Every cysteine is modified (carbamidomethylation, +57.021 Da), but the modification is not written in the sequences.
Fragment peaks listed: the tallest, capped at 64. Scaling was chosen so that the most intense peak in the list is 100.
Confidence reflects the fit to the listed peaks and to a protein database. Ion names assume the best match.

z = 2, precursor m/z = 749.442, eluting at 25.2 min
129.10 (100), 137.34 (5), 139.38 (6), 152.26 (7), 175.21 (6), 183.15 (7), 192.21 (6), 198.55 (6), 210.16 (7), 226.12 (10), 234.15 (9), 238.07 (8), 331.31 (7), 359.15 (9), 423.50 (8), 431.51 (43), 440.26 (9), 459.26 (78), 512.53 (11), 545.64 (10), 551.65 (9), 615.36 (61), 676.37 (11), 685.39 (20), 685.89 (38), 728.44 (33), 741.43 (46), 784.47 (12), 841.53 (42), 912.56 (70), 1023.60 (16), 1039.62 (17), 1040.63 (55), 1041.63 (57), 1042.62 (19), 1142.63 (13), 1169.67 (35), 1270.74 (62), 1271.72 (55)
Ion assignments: {"y1-H2O": 129.10, "b2-H2O": 210.16, "internal PQ": 226.12, "y2": 234.15, "internal TEQ": 359.15, "b4-H2O": 440.26, "y4": 459.26, "y5": 615.36, "y12++": 685.39, "y6": 728.44, "y7": 841.53, "y8": 912.56, "y9-NH3": 1023.60, "b9": 1039.62, "y9": 1040.63, "y9 M+1": 1041.63, "y10": 1169.67}
What it could be: {"KVTEQALLRPQSK": "99%"}
PTMs: none; Formula: C65H116N20O20; Calculated monoisotopic mass: 1496.8675 Da; Bond coverage: 9 of 12; Species: Homo sapiens; Order taken from the database: V2-T3, P10-Q11, S12-K13

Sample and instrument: The biological source of the sample is Homo sapiens. Fragmented using HCD.